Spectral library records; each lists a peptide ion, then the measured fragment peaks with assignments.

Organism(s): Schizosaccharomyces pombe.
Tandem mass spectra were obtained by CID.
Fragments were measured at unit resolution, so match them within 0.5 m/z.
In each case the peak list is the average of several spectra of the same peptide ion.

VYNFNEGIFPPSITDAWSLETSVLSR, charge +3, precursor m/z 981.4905
474.4 1
561.3 1
662.6 1
791.5 2 y7
881.5 1
903.4 2
912.4 1
920.6 7 b8-NH3
921.6 2 b8-NH3 iso1
930.1 100 y17++
937.3 13 b8
938.3 2 b8 iso1
991.8 1
1003.5 21 y18++
1050.4 3
1067.2 10
1068.3 2
1084.3 24 b9
1085.5 5 b9 iso1
1088.6 2
1177.5 2
1191.3 2
1197.3 1
1226.1 1
1248.7 2
1275.4 2
1340.8 3 y24++
1341.5 2
1363.4 1
1384.5 2
1464.8 1 y13
1466.6 1
1597.6 1
1761.8 2
Confidence in the match: confident